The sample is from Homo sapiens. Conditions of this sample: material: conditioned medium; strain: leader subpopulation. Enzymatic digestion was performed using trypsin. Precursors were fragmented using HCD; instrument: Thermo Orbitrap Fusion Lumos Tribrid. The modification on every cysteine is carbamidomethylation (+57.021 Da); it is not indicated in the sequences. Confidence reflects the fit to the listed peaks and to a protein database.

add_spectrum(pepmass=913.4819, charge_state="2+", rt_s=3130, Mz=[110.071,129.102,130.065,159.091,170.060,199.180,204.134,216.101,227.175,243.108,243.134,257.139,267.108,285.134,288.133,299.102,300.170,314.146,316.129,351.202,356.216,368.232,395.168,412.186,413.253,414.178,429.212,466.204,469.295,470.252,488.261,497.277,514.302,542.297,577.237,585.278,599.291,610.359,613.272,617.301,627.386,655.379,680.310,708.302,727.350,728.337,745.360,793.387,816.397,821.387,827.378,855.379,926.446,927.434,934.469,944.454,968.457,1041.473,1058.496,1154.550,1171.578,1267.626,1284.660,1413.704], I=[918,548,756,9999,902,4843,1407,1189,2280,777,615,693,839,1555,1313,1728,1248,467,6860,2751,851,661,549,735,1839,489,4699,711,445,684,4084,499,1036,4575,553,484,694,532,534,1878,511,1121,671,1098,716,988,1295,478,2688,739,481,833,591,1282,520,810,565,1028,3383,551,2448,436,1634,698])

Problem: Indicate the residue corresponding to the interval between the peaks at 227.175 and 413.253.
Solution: The step is 186.078; tryptophan (W) has residue mass 186.079 and matches it.

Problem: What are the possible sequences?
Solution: LIWELLNQAQEHFGK
Probability: 99%
Close rivals: none

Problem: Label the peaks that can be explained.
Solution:
immonium H 110.071
y1-18 129.102
immonium W 159.091
a2 199.180
y2 204.134
b2 227.175
NQ internal 243.108
EL internal 243.134
HF-28 internal 257.139
EH internal 267.108
HF internal 285.134
WE-28 internal 288.133
IW internal 300.170
NQA internal 314.146
WE internal 316.129
y3 351.202
ELL internal 356.216
QEH internal 395.168
b3 413.253
EHF internal 414.178
IWE internal 429.212
AQEH internal 466.204
y4-18 470.252
y4 488.261
a4 514.302
b4 542.297
y5-18 599.291
y5 617.301
a5 627.386
b5 655.379
y6-18 727.350
y6-17 728.337
y6 745.360
y7 816.397
y8-18 926.446
y8-17 927.434
y8 944.454
y9-17 1041.473
y9 1058.496
y10-17 1154.550
y10 1171.578
y11 1284.660
y12 1413.704

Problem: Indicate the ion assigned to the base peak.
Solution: Peak at m/z 159.091, assigned immonium W: the immonium ion of tryptophan.